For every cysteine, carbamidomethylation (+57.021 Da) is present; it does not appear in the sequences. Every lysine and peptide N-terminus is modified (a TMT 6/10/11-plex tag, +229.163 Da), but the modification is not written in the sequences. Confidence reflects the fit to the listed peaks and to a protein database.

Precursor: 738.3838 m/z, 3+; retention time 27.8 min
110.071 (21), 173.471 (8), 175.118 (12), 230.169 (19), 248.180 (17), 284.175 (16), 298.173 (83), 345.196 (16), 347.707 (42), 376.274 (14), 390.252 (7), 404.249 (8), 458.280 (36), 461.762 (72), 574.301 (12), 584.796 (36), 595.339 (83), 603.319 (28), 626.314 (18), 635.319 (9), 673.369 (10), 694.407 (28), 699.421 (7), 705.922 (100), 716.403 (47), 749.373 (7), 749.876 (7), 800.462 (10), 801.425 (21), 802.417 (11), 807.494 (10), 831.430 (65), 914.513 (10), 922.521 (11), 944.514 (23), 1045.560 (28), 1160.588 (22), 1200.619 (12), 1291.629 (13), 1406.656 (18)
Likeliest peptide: DIHVIDMDTIDISNLNR (almost certain, 99%)
Theoretical neutral mass: 2212.1361 Da | Precursor error: -2.9 ppm | Explained intensity: 75% | Backbone bonds with an ion: 13 of 16 | Protein match: NEDD8-activating enzyme E1 catalytic subunit (CTHT_0057060, G0SCF8) | Species: Chaetomium thermophilum | Precursor neutral mass: 2212.130 Da | Residues the ladder does not order: S13-N16
Peaks accounted for: {"110.07": "imm(H)", "175.12": "y1", "230.17": "whole tag", "298.17": "b3(2+)", "345.20": "b1", "347.71": "b4(2+)", "404.25": "b5(2+)", "458.28": "b2", "461.76": "b6(2+)", "584.80": "b8(2+)", "595.34": "b3", "603.32": "y5", "626.31": "b9-18(2+)", "635.32": "b9(2+)", "694.41": "b4", "716.40": "y6", "749.37": "b11(2+)", "749.88": "b11(2+) M+1", "807.49": "b5", "831.43": "y7", "922.52": "b6", "944.51": "y8", "1045.56": "y9", "1160.59": "y10", "1291.63": "y11", "1406.66": "y12"}
Further peaks fit a co-eluting peptide: TQDVQIVGDDLTVTNPLR (3+, m/z 738.40): b3 574.30, b4 673.37, y7 800.46, b5 801.43, b6 914.51, y11 1200.62

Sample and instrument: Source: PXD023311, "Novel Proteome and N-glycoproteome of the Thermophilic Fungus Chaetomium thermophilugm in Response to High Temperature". The biological material was derived from Thermochaetoides thermophila. The sample: strain: CGMCC 3.17990; material: mycelium; medium: CCM medium; time: 3 days growth; temperature: 30, 50 and 55 °C mixed in one TMT set; fraction: 14. Proteins were proteolysed with trypsin. Note that the data were acquired on Q Exactive Plus with HCD fragmentation.